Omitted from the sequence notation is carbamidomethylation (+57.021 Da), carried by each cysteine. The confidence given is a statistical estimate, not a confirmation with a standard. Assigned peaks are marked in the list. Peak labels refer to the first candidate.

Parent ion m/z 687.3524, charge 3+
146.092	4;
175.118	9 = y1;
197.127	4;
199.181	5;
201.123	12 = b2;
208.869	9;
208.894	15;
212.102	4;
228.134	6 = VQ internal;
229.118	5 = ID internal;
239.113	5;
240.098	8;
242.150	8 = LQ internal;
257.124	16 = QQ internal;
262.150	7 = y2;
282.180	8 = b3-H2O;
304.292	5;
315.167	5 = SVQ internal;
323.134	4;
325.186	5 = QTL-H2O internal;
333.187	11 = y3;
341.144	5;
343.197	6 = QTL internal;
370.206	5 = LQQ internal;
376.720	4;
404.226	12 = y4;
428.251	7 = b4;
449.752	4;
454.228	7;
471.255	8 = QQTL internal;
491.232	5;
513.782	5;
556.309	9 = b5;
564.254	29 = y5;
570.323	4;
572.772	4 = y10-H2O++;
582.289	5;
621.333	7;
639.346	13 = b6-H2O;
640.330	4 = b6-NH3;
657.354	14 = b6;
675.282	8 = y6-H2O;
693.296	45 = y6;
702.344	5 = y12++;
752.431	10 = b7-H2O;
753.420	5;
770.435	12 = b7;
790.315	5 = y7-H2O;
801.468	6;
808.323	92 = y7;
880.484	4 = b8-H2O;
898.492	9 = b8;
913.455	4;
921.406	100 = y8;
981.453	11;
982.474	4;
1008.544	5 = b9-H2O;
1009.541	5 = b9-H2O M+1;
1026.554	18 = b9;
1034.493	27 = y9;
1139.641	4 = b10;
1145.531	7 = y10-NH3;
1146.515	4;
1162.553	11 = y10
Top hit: LSVQQTLQQIIDECAASR, probability 99%
Calculated mass: 2059.0368 Da | Error: -0.7 ppm | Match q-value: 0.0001 | Protein match: Uncharacterized protein (TGGT1_209108, S7UJL0) | Location: 34-51 | Residues whose order the peaks leave open: L1-S2, V3-Q4

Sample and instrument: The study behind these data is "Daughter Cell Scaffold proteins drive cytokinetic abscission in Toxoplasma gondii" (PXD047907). Sample organism: Toxoplasma gondii GT1. For digestion, trypsin was used. Data were collected on Q Exactive.